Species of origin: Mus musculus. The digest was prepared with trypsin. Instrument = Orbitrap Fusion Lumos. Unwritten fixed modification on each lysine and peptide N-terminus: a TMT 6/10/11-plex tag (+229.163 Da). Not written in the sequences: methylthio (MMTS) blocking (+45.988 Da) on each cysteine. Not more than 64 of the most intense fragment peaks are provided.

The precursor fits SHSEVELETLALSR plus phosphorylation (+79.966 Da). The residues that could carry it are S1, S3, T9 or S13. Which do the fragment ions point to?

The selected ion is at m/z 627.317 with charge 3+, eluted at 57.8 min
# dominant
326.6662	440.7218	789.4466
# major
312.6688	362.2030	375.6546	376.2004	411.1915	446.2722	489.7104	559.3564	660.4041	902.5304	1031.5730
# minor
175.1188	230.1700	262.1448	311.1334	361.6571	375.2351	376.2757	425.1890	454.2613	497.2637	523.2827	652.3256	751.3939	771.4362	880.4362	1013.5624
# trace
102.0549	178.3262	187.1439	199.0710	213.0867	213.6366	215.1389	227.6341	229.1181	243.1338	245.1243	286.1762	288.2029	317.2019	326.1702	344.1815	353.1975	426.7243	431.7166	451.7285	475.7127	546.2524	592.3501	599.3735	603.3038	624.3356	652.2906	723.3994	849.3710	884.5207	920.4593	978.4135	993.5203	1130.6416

b2²⁺ at 227.6341, b1 at 317.2019 and b2 at 454.2613 will fit S3 but will not fit S1. S3 accounts for y6 at 660.4041, y7 at 789.4466 and y8 at 902.5304, which T9 cannot do. Ion(s) y6 at 660.4041, y7 at 789.4466 and y8 at 902.5304: match for S3, no match for S13. The modification is assigned to S3: SHS(ph)EVELETLALSR.

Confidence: 99%
Fragment annotation: 326.6662 b4-H3PO4²⁺, 789.4466 y7, 440.7218 b6-H3PO4²⁺, 660.4041 y6, 902.5304 y8, 489.7104 b6²⁺, 446.2722 y4, 1031.5730 y9, 376.2004 b5-H3PO4²⁺, 375.6546 b4²⁺, 559.3564 y5, 262.1448 b3-H3PO4²⁺, 425.1890 b5²⁺, 652.3256 b4-H3PO4, 880.4362 b6-H3PO4, 1013.5624 y9-H2O, 175.1188 y1, 230.1700 tag ion, 454.2613 b2, 751.3939 b5-H3PO4, 771.4362 y7-H2O, 375.2351 y3, 523.2827 b3-H3PO4, 311.1334 b3²⁺, 497.2637 b7-H3PO4²⁺, 215.1389 int TL, 978.4135 b6, 102.0549 imm E, 243.1338 int EL, 546.2524 b7²⁺, 317.2019 b1, 849.3710 b5, 326.1702 int LET-H2O, 1130.6416 y10, 227.6341 b2²⁺, 245.1243 y2-NH3, 286.1762 int TLA, 884.5207 y8-H2O, 652.2906 b9-H2O²⁺, 187.1439 int TL-CO, 229.1181 int EV, 993.5203 b7-H3PO4, 344.1815 int LET